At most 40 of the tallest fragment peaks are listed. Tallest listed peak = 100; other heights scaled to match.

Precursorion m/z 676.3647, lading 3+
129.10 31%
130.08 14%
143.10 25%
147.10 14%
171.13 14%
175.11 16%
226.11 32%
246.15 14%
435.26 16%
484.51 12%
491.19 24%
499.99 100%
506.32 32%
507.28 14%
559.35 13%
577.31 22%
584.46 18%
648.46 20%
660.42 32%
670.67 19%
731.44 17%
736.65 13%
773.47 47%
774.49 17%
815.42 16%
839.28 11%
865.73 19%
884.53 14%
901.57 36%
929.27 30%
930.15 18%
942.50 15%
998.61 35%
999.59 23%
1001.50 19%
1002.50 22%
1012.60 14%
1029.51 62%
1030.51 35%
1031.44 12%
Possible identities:
- GLQERPSSSSPQLTVDVVK - confident
Modifications: none; Formula: C86H147N25O31; Theoretical neutral mass: 2026.0695 Da; Mass error: +1.4 ppm; Explained intensity: 68%; Bonds covered: 11 of 18; Stretches of unproven order: G1-L2, E4-R5, P6-S9, V15-V17
Fragment assignments: 129.10 = y_1-H2O, 143.10 = a_2, 147.10 = y_1, 171.13 = b_2, 246.15 = y_2, 499.99 = y_9²⁺, 506.32 = b_10-H2O²⁺, 559.35 = y_5, 577.31 = y_16³⁺, 584.46 = b_5, 660.42 = y_6, 670.67 = precursor-H2O³⁺, 773.47 = y_7, 774.49 = y_7 M+1, 884.53 = y_8-NH3, 901.57 = y_8, 929.27 = y_17²⁺, 942.50 = b_9, 998.61 = y_9, 999.59 = y_9 M+1, 1029.51 = b_10, 1030.51 = b_10 M+1

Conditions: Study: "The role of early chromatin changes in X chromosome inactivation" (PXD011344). The sample originates from Mus musculus. Conditions of this sample: strain: TX1072 female embryonic stem cell line or derived clone; material: embryonic stem cell nuclear extract; extract: anti-FLAG immunoprecipitation, on-bead digest. The digestion used trypsin. Instrument and fragmentation method: Orbitrap Fusion, HCD. Fragment tolerance: 0.5 m/z.